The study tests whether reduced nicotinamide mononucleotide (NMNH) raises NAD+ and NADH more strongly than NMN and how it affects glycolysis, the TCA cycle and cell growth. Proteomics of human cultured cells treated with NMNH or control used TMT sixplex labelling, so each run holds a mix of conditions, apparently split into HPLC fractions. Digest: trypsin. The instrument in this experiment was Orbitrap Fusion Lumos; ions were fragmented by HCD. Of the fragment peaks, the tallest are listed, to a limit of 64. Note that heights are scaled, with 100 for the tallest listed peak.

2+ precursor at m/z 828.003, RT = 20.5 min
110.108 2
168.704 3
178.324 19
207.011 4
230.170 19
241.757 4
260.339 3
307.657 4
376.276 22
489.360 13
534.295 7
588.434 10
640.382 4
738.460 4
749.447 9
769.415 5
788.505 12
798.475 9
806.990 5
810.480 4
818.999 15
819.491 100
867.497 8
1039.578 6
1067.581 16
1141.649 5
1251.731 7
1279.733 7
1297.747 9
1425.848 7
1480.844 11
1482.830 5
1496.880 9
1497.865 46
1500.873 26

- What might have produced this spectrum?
  RK[TMT6plex]SHEAEVLK[TMT6plex] (0.99)

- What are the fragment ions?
  cleaved tag 230.170
y1 376.276
y2 489.360
b7²⁺ 534.295
y3 588.434
b4 738.460
y5 788.505
precursor-H2O²⁺ 818.999
precursor-NH3²⁺ 819.491
b5 867.497
b7 1067.581
y8 1141.649
a9 1251.731
b9 1279.733

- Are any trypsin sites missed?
  2, after R1 and K2.

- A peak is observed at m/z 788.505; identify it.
  m/z 788.505, ion y5, the last 5 residues (AEVLK), charge 1+.

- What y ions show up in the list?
  y1, y2, y3, y5 and y8.

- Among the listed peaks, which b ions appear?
  b4, b5, b7 and b9.